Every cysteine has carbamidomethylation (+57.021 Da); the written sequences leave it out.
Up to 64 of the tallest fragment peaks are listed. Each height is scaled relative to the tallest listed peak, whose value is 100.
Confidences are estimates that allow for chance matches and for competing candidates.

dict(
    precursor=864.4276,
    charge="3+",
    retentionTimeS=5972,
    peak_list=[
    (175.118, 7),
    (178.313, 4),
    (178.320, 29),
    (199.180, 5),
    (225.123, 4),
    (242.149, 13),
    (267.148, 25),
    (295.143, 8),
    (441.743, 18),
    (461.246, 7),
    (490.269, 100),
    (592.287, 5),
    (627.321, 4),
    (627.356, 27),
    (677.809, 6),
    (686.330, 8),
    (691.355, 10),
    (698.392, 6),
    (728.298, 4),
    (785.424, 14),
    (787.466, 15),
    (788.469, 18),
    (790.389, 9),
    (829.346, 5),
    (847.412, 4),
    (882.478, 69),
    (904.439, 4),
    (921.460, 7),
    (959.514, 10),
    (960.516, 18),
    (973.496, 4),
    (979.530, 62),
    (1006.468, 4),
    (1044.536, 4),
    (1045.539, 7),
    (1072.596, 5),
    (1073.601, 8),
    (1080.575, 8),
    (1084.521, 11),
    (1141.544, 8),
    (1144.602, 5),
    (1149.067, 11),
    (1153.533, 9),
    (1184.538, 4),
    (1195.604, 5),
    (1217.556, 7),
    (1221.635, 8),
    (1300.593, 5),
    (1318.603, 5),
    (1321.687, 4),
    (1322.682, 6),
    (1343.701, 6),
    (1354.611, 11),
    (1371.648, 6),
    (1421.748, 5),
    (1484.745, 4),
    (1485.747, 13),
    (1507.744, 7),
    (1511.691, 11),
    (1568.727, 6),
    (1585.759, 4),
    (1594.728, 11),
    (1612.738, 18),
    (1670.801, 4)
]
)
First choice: FFGGYLVHYGPSADTPPSAPQVQR
Confidence in the match: 0.99
Mods: none; Molecular formula: C120H171N31O34; Error: +0.2 ppm; Matched intensity: 58%; Bond coverage: 13 of 23
Peak identities: y1 = 175.118; a2 = 267.148; b2 = 295.143; y8++ = 441.743; y9++ = 490.269; y5 = 627.356; y6 = 698.392; y7 = 785.424; y8 = 882.478; y17++ = 904.439; b8 = 921.460; y9 = 979.530; y10 = 1080.575; b9 = 1084.521; b10 = 1141.544; y22++ = 1149.067; y11 = 1195.604; y15 = 1507.744; b14 = 1511.691; b15-H2O = 1594.728; b15 = 1612.738; y16 = 1670.801

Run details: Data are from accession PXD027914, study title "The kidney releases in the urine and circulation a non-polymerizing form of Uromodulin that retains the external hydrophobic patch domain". The sample: organism: Homo sapiens; method: Orbitrap Fusion Lumos, trypsin digest, EThcD. For digestion, trypsin was used. The technique used to fragment the peptides was HCD.